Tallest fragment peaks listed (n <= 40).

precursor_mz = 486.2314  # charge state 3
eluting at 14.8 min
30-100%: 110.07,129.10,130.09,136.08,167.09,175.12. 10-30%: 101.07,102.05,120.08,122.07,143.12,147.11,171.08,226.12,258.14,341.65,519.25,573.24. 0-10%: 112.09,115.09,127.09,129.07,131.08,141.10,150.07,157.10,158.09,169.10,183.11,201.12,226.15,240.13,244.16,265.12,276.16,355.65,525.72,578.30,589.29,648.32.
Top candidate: [+57.0215]-HSQYHVDGSLEK
Confidence: speculative
Lower-ranked matches: H[+57.0215]SQYHVDGSLEK (speculative)
Annotation (top candidate):
mz,ion
101.07,imm(Q)
102.05,imm(E)
110.07,imm(H)
129.10,y1-18
130.09,y1-17
136.08,imm(Y)
147.11,y1
167.09,a1
183.11,int SL-18
201.12,int SL
258.14,y2-18
355.65,b5^2+
525.72,b9-18^2+
573.24,b4
648.32,y6

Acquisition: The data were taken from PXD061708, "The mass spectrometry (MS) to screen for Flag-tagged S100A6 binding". Species: Homo sapiens. Conditions of this sample: strain: HEK-293T; material: cell lysate; treatment: anti-Flag pull-down of Flag-S100A6; genotype: overexpression of Flag-S100A6; extract: anti-Flag immunoprecipitate, SDS-PAGE gel band. The digesting enzyme was trypsin. Mass spectrometer: Q Exactive. Fragmentation method: HCD.